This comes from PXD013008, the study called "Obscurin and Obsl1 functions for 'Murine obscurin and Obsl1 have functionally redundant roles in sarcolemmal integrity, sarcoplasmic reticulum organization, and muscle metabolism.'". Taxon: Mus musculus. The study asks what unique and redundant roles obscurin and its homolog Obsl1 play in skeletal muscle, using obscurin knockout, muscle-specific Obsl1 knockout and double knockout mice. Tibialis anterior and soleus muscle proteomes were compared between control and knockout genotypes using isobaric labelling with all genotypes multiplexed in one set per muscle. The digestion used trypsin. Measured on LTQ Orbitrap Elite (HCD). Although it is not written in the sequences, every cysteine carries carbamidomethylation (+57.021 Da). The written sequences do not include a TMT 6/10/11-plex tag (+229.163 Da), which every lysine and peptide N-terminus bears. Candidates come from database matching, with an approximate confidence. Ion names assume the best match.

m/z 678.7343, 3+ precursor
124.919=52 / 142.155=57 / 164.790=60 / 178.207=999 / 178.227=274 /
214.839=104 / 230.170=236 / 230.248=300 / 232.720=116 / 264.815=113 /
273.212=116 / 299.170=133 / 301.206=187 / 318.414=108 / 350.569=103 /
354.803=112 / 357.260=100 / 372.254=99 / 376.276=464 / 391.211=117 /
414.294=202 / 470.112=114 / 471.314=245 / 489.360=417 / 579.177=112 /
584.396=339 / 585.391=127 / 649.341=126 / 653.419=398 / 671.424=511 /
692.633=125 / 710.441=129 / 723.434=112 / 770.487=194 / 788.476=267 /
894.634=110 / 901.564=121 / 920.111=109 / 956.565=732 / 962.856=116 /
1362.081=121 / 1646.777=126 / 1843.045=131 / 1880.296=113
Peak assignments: y1 376.276; y2 489.360; y4 723.434; b1 301.206; b2 414.294; b3 471.314; b4 584.396; b5 671.424; b6 770.487; b8 956.565; y5-CH4SO 788.476; b5-H2O 653.419; a1 273.212; tag ion 230.170
Peptide: AIGLSVADLIESM(+15.99)LK
Match probability: 99%
Other contenders: none in contention
Modified residues: oxidation on M13 | Explained intensity: 49% | Bonds covered: 10 of 14 | Protein's organism: Mus musculus | Precursor neutral mass: 2033.181 Da